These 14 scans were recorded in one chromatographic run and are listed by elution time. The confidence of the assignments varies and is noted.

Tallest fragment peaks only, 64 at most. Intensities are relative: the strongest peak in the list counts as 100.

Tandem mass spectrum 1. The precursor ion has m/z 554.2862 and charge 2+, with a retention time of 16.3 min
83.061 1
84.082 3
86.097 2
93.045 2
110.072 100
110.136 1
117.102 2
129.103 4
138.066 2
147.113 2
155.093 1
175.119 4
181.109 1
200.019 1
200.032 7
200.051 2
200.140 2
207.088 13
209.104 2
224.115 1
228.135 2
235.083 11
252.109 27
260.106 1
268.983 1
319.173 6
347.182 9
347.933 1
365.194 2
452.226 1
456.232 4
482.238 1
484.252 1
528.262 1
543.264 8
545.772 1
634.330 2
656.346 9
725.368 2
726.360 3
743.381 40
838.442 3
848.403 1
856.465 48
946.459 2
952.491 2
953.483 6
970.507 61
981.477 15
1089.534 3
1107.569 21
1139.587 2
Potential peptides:
1. HNLSLSHGSR | confident, 99%
Peak annotations: Imm-H = 110.072, y9 = 970.507, y8 = 856.465, y7 = 743.381, b2 = 252.109, parent = 1107.569, b2-NH3 = 235.083, b3-H2O = 347.182, y6 = 656.346, y5 = 543.264, y9-NH3 = 953.483, y3 = 319.173, y1 = 175.119, y4 = 456.232, y7-NH3 = 726.360, b3 = 365.194, y7-H2O = 725.368, y9-H2O = 952.491, b6-H2O = 634.330, Imm-L/I = 86.097, int(NL) = 228.135, int(NL-CO) = 200.140, b4 = 452.226, a2 = 224.115, parent-NH3++ = 545.772

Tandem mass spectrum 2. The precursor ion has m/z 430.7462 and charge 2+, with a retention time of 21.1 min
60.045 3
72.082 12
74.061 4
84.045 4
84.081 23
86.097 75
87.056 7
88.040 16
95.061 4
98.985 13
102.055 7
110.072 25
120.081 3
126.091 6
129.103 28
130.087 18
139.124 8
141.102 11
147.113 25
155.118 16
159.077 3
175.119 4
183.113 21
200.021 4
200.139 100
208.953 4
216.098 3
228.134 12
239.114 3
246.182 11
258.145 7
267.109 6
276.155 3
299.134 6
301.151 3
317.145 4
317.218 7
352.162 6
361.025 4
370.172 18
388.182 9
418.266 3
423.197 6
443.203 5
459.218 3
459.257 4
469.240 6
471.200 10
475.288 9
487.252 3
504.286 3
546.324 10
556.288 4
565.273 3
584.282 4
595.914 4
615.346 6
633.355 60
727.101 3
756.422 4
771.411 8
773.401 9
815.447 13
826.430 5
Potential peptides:
1. NISAGTAVK | confident, 99%
Peak annotations: a2 = 200.139, Imm-L/I = 86.097, y7 = 633.355, y1-H2O = 129.103, y1 = 147.113, Imm-K-NH3 = 84.081, y1-NH3 = 130.087, Imm-V = 72.082, b2 = 228.134, y2 = 246.182, y6 = 546.324, y5 = 475.288, y3 = 317.218, a1 = 87.056, y7-H2O = 615.346, Imm-T = 74.061, int(SAGT) = 317.145, y4 = 418.266, int(SA) = 159.077, int(SAG) = 216.098, int(AGTA) = 301.151, Imm-S = 60.045

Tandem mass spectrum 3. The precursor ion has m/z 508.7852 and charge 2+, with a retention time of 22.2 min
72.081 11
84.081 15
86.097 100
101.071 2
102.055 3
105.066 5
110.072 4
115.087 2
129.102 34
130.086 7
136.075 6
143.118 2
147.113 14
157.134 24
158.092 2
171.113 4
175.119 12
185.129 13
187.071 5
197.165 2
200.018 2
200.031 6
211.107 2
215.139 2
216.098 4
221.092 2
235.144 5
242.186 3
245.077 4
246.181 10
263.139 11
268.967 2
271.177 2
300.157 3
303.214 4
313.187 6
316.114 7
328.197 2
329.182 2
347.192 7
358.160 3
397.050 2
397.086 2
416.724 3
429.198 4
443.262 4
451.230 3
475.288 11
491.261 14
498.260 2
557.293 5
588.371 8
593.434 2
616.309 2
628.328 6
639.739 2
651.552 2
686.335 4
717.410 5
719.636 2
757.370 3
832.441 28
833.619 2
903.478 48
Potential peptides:
1. IADELKAEK | confident, 99%
Peak annotations: Imm-L/I = 86.097, y8 = 903.478, y1-H2O = 129.102, y7 = 832.441, a2 = 157.134, Imm-K-NH3 = 84.081, y1 = 147.113, b2 = 185.129, y4 = 475.288, y5 = 588.371, int(ADE) = 316.114, y3 = 347.192, y1-NH3 = 130.086, y6 = 717.410, int(AD) = 187.071, int(DE) = 245.077, b4 = 429.198, y7++ = 416.724, int(DEL) = 358.160, int(LK) = 242.186, b3 = 300.157, Imm-E = 102.055, y3-H2O = 329.182

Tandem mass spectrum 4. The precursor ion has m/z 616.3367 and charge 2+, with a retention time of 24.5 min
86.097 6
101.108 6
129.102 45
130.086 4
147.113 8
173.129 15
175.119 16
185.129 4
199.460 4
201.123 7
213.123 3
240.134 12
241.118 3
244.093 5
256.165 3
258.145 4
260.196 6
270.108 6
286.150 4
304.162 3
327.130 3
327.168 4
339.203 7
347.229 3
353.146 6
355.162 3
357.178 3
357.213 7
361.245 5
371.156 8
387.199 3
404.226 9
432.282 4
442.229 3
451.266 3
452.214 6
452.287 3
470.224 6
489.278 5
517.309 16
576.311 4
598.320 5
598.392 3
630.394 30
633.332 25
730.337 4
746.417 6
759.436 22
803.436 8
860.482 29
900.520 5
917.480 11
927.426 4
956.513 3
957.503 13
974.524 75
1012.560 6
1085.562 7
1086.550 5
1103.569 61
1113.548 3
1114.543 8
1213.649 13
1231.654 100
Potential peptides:
1. KENTELLTQR | confident, 99%
Peak annotations: y8 = 974.524, y9 = 1103.569, y5 = 630.394, y7 = 860.482, y6 = 759.436, y4 = 517.309, y1 = 175.119, y8-NH3 = 957.503, b2-H2O = 240.134, y3 = 404.226, y9-H2O = 1085.562, Imm-L/I = 86.097, a1 = 101.108, y9-NH3 = 1086.550, int(EN) = 244.093, b2 = 258.145, y2-NH3 = 286.150, b3-NH3 = 355.162, y8-H2O = 956.513, b2-NH3 = 241.118, y3-NH3 = 387.199

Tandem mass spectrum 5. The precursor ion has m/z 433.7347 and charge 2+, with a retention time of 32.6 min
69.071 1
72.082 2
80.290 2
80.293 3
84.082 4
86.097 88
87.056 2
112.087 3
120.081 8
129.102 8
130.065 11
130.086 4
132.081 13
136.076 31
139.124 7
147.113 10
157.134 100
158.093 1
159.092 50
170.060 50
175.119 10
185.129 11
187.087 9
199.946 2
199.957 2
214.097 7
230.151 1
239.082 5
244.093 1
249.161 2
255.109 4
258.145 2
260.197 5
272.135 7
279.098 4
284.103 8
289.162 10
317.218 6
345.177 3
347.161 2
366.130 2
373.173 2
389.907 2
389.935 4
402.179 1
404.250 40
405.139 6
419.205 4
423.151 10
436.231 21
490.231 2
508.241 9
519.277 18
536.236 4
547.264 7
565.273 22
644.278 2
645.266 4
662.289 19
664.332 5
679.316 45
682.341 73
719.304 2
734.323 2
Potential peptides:
1. AIYDSGIK | confident, 99%
Peak annotations: a2 = 157.134, Imm-L/I = 86.097, y6 = 682.341, y4 = 404.250, Imm-Y = 136.076, y5 = 519.277, b2 = 185.129, y1 = 147.113, int(YDSG) = 423.151, y1-H2O = 129.102, y3 = 317.218, y2 = 260.197, y6-H2O = 664.332, y1-NH3 = 130.086, int(YD) = 279.098, Imm-K-NH3 = 84.082, int(DSGI) = 373.173, int(SGI) = 258.145, int(YDS) = 366.130

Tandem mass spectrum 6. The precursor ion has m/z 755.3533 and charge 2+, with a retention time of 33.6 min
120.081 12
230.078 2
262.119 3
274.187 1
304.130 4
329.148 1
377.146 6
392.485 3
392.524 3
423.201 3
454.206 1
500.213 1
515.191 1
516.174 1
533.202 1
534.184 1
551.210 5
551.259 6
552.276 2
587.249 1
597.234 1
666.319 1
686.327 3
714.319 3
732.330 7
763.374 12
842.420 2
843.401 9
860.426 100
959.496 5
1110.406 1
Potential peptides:
1. SSFNDVPPNNQYK | fairly confident, 90%
Peak annotations: y7 = 860.426, Imm-F = 120.081, y6 = 763.374, y7-NH3 = 843.401, int(PPNNQ) = 551.259, int(FND) = 377.146, y8 = 959.496, b5 = 551.210, b3-H2O = 304.130, int(FN) = 262.119, int(PPNNQY) = 714.319, int(PPNN) = 423.201, int(ND) = 230.078, y4 = 552.276, y5 = 666.319, int(PNNQ) = 454.206, int(NDV) = 329.148, b5-NH3 = 534.184, b5-H2O = 533.202

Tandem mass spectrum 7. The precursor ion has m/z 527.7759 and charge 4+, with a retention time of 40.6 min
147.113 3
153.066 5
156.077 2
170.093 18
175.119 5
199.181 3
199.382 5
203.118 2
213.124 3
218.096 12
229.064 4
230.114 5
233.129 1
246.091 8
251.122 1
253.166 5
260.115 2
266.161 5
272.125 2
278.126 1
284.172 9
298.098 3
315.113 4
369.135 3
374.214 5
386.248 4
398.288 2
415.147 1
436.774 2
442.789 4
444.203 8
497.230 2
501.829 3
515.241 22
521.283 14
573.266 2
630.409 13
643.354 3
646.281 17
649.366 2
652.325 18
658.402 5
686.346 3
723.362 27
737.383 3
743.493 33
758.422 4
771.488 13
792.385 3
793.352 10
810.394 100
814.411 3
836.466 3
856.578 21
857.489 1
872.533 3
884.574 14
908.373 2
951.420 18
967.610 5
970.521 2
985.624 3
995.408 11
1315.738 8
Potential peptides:
1. IRKPYLITQSDFMAC(cam)HK | confident, 99%
Peak annotations: a6 = 743.493, y4 = 515.241, a7 = 856.578, y5 = 646.281, b7 = 884.574, b6 = 771.488, a5 = 630.409, y8 = 995.408, y6 = 793.352, y2 = 284.172, y3 = 444.203, b11 = 1315.738, y2-H2O = 266.161, b5 = 658.402, b2-NH3 = 253.166, b8-H2O = 967.610, b7++ = 442.789, b6++ = 386.248, y1 = 147.113, b8 = 985.624, int(AC(cam)H) = 369.135, b3 = 398.288, b11-H2O++ = 649.366, y7 = 908.373, y4-H2O = 497.230

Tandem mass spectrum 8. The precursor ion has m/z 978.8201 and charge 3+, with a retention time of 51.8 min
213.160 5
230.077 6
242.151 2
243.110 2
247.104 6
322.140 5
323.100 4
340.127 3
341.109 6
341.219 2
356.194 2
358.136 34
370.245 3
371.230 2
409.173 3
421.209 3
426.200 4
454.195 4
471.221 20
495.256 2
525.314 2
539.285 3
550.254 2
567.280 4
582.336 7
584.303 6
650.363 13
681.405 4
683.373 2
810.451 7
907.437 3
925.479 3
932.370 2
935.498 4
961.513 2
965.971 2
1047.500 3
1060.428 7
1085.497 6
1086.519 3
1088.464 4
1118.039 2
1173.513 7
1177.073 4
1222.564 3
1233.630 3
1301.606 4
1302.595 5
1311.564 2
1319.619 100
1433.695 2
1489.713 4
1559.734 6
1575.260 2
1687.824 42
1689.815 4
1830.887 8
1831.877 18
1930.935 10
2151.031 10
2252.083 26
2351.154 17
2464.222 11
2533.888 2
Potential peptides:
1. DNQILVTGYVGSPTGLPHC(cam)DEVGHQLK | confident, 99%
Peak annotations: y11 = 1319.619, y15 = 1687.824, b3 = 358.136, y21 = 2252.083, b4 = 471.221, y17 = 1831.877, y22 = 2351.154, y23 = 2464.222, y20 = 2151.031, y18 = 1930.935, y5 = 582.336, y7 = 810.451, b3-NH3 = 341.109, b5 = 584.303, b2 = 230.077, y9 = 1085.497, y11-NH3 = 1302.595, int(LV) = 213.160, int(TGY) = 322.140, y11-H2O = 1301.606, y13 = 1489.713, b4-NH3 = 454.195, b22++ = 1177.073, y6 = 681.405, b5-NH3 = 567.280, int(VTGY) = 421.209, y10 = 1222.564, y3-H2O = 370.245, y8 = 925.479, y17-H2O++ = 907.437, b3-H2O = 340.127, y19++ = 1047.500, y4 = 525.314, y3-NH3 = 371.230, int(NQ) = 243.110, int(NQI) = 356.194, y18++ = 965.971, b6 = 683.373, y21-NH3++ = 1118.039, int(QI) = 242.151

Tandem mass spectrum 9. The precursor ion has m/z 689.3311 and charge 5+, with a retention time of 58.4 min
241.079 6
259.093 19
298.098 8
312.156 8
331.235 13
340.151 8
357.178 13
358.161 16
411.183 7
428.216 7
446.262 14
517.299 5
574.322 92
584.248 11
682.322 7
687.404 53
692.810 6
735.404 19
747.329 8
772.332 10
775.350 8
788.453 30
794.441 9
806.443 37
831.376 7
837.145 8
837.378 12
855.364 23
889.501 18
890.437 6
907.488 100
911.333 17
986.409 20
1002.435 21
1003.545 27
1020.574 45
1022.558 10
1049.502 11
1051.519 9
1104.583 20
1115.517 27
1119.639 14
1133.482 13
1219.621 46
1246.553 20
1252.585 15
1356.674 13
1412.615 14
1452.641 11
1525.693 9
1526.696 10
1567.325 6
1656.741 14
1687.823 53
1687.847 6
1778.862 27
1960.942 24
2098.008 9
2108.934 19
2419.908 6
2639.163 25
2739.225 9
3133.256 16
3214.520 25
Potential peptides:
1. VMAM(ox)AHEDAIFLHC(cam)LPSFHDTNTTIGADIAK | tentative, 55%
2. VM(ox)AMAHEDAIFLHC(cam)LPSFHDTNTTIGADIAK | doubtful, 35%
Peak annotations (top candidate): y6 = 574.322, y7 = 687.404, y16 = 1687.823, y12 = 1219.621, y8 = 788.453, y10 = 1003.545, y18 = 1960.942, y11 = 1104.583, y9 = 889.501, y4 = 446.262, y3 = 331.235, int(IGAD) = 357.178, y13 = 1356.674, int(PSFHD) = 584.248, y19++ = 1049.502, y19 = 2098.008, b24-NH3 = 2739.225, int(LHC(cam)) = 411.183, y5 = 517.299

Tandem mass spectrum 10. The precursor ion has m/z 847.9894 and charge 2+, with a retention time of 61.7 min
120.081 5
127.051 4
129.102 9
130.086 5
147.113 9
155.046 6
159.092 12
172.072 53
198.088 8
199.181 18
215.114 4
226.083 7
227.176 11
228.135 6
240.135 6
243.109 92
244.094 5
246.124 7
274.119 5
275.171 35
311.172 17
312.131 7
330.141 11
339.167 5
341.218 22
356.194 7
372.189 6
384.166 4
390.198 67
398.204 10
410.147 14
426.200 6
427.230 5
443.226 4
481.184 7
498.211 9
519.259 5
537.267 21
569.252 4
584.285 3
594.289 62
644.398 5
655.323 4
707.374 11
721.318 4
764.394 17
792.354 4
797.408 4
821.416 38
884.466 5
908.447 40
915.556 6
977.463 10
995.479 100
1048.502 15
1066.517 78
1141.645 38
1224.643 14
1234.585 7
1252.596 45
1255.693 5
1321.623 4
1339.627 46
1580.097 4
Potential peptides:
1. LINVNPETGIGELVVK | fairly confident, 90%
Peak annotations: y11 = 1141.645, b3 = 341.218, a2 = 199.181, b2 = 227.176, y1-H2O = 129.102, y1 = 147.113, y9 = 915.556, y6 = 644.398, y1-NH3 = 130.086, y12 = 1255.693

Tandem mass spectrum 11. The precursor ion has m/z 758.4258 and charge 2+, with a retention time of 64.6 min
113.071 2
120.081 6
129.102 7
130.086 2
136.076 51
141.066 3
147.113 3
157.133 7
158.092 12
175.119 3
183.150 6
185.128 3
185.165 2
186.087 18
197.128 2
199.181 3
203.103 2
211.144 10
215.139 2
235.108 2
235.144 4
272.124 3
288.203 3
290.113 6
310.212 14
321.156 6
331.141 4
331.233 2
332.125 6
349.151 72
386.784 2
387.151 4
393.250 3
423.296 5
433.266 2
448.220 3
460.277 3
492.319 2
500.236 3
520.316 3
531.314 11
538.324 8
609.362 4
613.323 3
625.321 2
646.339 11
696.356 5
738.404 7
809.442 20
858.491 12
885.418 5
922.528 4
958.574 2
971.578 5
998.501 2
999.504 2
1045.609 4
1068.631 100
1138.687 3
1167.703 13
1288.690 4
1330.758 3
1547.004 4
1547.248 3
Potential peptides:
1. NAYVPLVIDAEALK | confident, 99%
Peak annotations: y10 = 1068.631, b3 = 349.151, Imm-Y = 136.076, b2 = 186.087, int(VPL) = 310.212, y11 = 1167.703, y8 = 858.491, a2 = 158.092, y5 = 531.314, y6 = 646.339, int(PL) = 211.144, int(PLVID) = 538.324, int(AL-CO) = 157.133, y1-H2O = 129.102, a3 = 321.156, b3-NH3 = 332.125, int(PL-CO) = 183.150, int(PLVI) = 423.296, y9 = 971.578, b3-H2O = 331.141, int(PLVIDA) = 609.362, int(DAEA) = 387.151, y1 = 147.113, int(AL) = 185.128, y4 = 460.277, y12 = 1330.758, b4 = 448.220, int(AEA) = 272.124, int(AY) = 235.108, y3 = 331.233, int(VP) = 197.128, y1-NH3 = 130.086

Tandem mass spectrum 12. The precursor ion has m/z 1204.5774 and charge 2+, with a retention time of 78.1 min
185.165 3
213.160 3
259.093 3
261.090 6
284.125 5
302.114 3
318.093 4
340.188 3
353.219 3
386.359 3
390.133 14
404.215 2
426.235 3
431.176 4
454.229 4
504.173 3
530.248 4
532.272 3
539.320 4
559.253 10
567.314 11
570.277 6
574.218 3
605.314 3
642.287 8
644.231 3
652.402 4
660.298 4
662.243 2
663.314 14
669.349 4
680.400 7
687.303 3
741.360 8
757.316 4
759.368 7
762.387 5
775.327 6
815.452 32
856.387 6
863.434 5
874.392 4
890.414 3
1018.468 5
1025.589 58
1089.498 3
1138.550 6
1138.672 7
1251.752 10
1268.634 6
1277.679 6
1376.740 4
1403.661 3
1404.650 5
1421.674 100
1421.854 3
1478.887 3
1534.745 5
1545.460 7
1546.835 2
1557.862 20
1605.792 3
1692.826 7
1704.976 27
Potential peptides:
1. VLSDDWSAIPADFQTVMQADAK | confident, 99%
Peak annotations: y13 = 1421.674, y6 = 663.314, int(PADFQ) = 559.253, y16 = 1692.826, y14-NH3++ = 759.368, y10 = 1138.550, b8-H2O = 856.387, y13-NH3 = 1404.650, int(PAD) = 284.125, y8 = 863.434, y14 = 1534.745, y7 = 762.387, b5 = 530.248, int(PADFQT) = 660.298, int(LSDD) = 431.176, b8 = 874.392, int(SDD) = 318.093, y5 = 532.272, int(AIPA) = 353.219, y20-H2O++ = 1089.498, y15 = 1605.792, b2 = 213.160, a2 = 185.165, int(SDDW) = 504.173, y13-H2O = 1403.661, y4 = 404.215
Looks chimeric with: MEEITTPEGGILIPIPIETEVK [z=2] - b2 = 261.090, b3 = 390.133, y5 = 605.314, y7 = 815.452, y9 = 1025.589, y10 = 1138.672, y11 = 1251.752, y13 = 1421.854, y14 = 1478.887, y16 = 1704.976

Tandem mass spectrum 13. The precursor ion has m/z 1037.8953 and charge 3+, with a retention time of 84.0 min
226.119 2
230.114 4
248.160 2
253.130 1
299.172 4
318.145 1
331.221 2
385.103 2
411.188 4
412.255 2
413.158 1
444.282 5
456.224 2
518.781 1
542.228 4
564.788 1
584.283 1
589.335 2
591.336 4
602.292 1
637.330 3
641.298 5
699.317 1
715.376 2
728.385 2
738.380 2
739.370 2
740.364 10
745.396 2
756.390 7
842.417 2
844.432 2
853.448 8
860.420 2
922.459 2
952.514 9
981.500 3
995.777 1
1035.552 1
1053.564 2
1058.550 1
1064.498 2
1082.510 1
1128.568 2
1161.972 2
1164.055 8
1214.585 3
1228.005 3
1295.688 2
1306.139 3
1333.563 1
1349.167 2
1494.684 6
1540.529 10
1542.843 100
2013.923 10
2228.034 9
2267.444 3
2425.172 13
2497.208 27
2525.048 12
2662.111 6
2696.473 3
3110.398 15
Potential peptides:
1. LGQIETNPQFTQIVPPSEMVVLVTLETK | fairly confident, 90%
Peak annotations: y14 = 1542.843, b8 = 853.448, b7 = 756.390, int(PPSEMV) = 641.298, b3 = 299.172, int(PPSE) = 411.188, y5 = 591.336, int(PPSEM) = 542.228, b9 = 981.500, y2 = 248.160, b10 = 1128.568, b4 = 412.255, b7-H2O = 738.380, int(PQFTQI) = 715.376, int(PQFTQ) = 602.292

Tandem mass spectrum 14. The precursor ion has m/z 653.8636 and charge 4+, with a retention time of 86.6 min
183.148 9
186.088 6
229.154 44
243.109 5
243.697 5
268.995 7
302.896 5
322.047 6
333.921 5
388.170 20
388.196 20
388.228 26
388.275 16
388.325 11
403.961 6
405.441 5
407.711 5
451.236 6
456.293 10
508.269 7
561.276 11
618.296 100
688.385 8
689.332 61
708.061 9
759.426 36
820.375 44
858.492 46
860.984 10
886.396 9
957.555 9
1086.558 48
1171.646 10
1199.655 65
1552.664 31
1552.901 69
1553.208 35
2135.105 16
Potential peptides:
1. RKEMLEDIAILTGGQVVAEELGIK | fairly confident, 90%
Peak annotations: b10 = 1199.655, b9 = 1086.558, y8 = 858.492, y7 = 759.426, a10 = 1171.646, y9 = 957.555, y6 = 688.385, b8++ = 508.269, int(GGQ) = 243.109

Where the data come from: Cell pellets lysed in SDS/DTT with heating and sonication, FASP digestion with trypsin, desalted; nanoLC on a 50 cm C18 column with a 90 min gradient; Q Exactive data-dependent top-10 HCD. Experimental condition: organism: Treponema phagedenis; material: cell pellet. Protein cleavage by trypsin. Analysis was carried out on Q Exactive.